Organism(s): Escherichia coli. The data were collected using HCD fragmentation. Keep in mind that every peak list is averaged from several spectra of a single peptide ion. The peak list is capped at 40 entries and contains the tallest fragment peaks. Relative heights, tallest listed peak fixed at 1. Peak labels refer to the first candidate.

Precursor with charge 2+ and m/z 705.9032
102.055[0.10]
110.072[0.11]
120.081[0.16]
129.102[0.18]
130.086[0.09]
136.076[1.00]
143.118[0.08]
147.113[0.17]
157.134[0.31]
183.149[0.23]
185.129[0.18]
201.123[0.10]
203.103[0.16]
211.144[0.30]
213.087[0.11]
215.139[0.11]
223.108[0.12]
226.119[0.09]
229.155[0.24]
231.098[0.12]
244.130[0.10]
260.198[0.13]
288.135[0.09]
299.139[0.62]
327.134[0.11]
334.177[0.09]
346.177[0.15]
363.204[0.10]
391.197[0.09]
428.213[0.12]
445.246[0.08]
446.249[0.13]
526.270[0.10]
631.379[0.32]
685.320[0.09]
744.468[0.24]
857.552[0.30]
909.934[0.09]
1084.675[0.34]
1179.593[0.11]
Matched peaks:
- 129.102: y(1)-H2O
- 130.086: y(1)-NH3
- 136.076: imm. Y
- 147.113: y(1)
- 229.155: y(2)-NH3
- 299.139: a(2)
- 327.134: b(2)
- 391.197: int. YGGI
- 631.379: y(7)
- 744.468: y(8)
- 857.552: y(9)
- 1084.675: y(12)
Best match: YYGGILLGTGGLVK (fairly high)
Elemental formula: C67H107N15O18; Monoisotopic mass: 1409.7919 Da; Matched intensity: 50%; Order not shown by the fragments: G3-I5, G8-V13